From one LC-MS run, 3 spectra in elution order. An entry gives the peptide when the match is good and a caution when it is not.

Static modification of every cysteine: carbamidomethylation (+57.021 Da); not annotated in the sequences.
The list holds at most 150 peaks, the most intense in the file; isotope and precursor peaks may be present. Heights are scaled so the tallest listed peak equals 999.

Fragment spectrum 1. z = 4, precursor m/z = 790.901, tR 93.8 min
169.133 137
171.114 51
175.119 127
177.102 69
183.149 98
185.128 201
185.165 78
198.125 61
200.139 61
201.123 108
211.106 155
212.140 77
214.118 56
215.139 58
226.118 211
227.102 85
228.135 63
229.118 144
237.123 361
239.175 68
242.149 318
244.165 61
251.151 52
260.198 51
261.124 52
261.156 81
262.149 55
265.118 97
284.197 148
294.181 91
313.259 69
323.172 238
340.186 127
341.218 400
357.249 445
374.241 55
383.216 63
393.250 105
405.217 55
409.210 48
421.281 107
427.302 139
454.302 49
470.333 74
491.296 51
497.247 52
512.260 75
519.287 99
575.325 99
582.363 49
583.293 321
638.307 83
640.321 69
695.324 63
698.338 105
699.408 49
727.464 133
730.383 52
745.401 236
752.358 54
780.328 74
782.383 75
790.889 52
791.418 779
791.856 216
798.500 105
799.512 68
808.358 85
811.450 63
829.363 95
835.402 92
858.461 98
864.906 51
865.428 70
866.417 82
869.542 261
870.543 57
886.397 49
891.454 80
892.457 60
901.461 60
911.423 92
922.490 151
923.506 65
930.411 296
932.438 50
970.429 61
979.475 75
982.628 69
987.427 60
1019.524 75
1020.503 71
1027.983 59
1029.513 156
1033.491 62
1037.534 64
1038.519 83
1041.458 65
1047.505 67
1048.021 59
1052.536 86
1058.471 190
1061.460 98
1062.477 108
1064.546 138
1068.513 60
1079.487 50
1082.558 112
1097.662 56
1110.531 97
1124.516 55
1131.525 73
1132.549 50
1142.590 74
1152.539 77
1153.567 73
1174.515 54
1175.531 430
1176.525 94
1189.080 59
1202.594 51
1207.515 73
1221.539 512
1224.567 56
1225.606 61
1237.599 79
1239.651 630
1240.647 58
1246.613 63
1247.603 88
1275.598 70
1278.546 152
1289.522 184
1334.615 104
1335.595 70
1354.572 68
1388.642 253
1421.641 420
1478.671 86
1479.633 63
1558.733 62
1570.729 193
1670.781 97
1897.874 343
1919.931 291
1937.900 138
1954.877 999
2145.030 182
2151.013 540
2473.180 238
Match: unassigned
Measured neutral mass: 3159.575 Da

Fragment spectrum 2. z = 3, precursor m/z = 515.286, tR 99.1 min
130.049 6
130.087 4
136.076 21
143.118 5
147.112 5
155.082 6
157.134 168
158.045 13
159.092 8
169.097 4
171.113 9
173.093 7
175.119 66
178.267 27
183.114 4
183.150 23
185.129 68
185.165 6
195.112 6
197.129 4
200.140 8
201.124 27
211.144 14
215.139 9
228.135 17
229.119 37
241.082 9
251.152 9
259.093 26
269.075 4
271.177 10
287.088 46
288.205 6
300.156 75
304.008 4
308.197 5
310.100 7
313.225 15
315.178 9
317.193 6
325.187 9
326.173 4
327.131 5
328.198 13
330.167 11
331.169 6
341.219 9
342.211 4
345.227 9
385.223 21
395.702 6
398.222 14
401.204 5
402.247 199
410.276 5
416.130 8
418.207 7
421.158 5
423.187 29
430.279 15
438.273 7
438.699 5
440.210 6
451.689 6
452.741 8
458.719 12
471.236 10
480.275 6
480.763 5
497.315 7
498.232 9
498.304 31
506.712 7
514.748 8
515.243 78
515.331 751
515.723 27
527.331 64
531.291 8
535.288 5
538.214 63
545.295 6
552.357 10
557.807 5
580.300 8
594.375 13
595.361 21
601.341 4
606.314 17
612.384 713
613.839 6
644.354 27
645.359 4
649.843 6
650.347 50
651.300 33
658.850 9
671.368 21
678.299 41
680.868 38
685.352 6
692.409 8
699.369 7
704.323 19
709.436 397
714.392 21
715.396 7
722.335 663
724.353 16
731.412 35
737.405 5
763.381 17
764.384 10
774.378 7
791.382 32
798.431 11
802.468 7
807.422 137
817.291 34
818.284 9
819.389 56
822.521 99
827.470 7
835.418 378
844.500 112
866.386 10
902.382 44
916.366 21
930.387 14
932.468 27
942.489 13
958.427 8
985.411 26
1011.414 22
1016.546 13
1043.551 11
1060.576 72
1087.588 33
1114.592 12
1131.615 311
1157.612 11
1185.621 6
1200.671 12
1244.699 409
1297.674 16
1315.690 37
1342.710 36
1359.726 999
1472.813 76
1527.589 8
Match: ALDLATDLPPLGGIR and a sodium ion in place of a proton (+21.982 Da), position not fixed by the fragments [0.90]
Measured neutral mass: 1542.836 Da
Assignments:
175.119: y1 +R
288.205: y2 +I
345.227: y3 +G
402.247: y4 +G
612.384: y6 +PL
709.436: y7 +P
822.521: y8 +L
1060.576: y10 +TD(+21.98)
1131.615: y11 +A
1244.699: y12 +L
1359.726: y13 +D
1472.813: y14 +L
185.129: b2 +AL
300.156: b3 +D
722.335: b7
835.418: b8 +L
932.468: b9 +P
271.177: y2-NH3
328.198: y3-NH3
385.223: y4-NH3
498.304: y5-NH3
595.361: y6-NH3
692.409: y7-NH3
1043.551: y10-NH3
1114.592: y11-NH3
1342.710: y13-NH3
671.368: y13-H2O^2
704.323: b7-H2O
157.134: a2
807.422: a8
143.118: int LG-CO
155.082: int AT-H2O
171.113: int LG
173.093: int AT
183.150: int LP-CO
195.112: int PP
201.124: int LD-CO
211.144: int LP
228.135: int LGG
229.119: int LD
308.197: int LPP
310.100: int ATD(+21.98)
325.187: int PLGG
341.219: int LGGI
401.204: int DLAT
423.187: int LATD(+21.98)
438.273: int PLGGI

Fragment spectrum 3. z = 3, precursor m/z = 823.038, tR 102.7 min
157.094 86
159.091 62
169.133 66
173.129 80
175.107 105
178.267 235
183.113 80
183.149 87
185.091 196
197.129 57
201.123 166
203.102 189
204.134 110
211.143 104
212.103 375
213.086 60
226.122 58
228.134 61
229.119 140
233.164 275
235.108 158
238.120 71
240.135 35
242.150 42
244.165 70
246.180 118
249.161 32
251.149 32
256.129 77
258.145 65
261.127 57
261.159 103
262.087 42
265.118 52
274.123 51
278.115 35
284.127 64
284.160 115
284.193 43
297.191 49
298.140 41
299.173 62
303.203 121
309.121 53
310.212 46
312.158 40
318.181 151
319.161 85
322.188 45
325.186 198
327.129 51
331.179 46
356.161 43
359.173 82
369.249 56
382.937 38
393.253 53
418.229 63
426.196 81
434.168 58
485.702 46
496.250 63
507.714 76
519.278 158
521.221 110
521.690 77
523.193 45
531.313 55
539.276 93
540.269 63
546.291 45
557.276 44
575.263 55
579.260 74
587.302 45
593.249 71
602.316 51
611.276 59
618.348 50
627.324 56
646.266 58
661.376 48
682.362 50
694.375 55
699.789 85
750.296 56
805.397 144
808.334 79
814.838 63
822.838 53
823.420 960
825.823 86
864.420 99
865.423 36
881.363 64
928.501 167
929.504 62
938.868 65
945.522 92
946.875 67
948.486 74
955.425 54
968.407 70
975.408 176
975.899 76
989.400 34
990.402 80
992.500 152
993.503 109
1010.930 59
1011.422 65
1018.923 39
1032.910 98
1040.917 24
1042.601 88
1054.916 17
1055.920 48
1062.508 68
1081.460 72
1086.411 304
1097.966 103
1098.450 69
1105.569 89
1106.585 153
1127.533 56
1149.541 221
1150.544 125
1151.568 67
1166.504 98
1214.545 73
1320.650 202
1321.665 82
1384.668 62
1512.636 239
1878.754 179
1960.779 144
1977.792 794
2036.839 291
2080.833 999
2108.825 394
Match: TTVETLCQDVVNNMYGGGMIVK and a calcium ion in place of two protons (+37.947 Da), position not fixed by the fragments [0.30]
Measured neutral mass: 2466.092 Da
Assignments:
246.180: y2 +VK
661.376: y7
968.407: y17^2
203.102: b2 +TT
1086.411: b9
1512.636: b13
1977.792: b18
2108.825: b19 +M
185.091: b2-H2O
284.160: b3-H2O
627.324: b6-H2O
1960.779: b18-NH3
175.107: a2
2080.833: a19
278.115: int YGG
359.173: int GGMI
523.193: int NNMY

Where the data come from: Conditions of this sample: organism: Cuerna striata; material: spermatostyles (pooled from several males); extract: SDS-PAGE gel slice, in-gel tryptic digest; fraction: gel slice 4. Digest: trypsin. Acquisition was done on Orbitrap Fusion Lumos.